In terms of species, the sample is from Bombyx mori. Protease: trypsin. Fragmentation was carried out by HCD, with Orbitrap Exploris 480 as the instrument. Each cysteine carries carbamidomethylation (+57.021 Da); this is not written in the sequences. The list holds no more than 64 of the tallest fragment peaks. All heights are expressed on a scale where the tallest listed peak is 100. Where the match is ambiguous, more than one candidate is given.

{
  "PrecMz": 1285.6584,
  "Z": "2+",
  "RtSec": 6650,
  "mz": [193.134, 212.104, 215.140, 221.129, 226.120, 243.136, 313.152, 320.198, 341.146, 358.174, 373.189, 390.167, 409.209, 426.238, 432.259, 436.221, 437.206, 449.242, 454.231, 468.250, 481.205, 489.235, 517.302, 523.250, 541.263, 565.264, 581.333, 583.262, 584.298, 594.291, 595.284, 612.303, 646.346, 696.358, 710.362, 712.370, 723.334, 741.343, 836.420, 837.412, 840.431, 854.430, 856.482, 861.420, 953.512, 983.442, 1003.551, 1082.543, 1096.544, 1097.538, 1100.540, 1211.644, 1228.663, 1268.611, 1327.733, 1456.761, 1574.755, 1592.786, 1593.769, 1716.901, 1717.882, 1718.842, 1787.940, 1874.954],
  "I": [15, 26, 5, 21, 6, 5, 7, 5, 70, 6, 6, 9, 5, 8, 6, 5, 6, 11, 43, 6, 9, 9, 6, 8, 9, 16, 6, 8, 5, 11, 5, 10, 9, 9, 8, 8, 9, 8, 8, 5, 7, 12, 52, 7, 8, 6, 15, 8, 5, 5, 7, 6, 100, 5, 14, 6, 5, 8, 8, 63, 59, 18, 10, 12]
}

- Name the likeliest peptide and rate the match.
  ELPNELSAPYEVPQFPIEQIEK
Confidence in the match: 99%

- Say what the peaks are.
  y10	1228.663
int PNE	341.146
y14	1716.901
y7	856.482
b4	454.231
int PN	212.104
b5-H2O	565.264
y8	1003.551
y11	1327.733
y16	1874.954
b8	854.430
int PNELSA	612.303
y15	1787.940
int PYEV	489.235
int PNELS	541.263
int PYE	390.167
y5	646.346
b6	696.358
b8-H2O	836.420
a4	426.238
int PQFPIE	712.370
int PQF	373.189
y12	1456.761
y4	517.302
int PIEQI	581.333
int PIEQ	468.250
int PQ	226.120
b4-NH3	437.206
y10-NH3	1211.644
a2	215.140
b8-NH3	837.412
b10-NH3	1097.538
b4-H2O	436.221
b10-H2O	1096.544
b2	243.136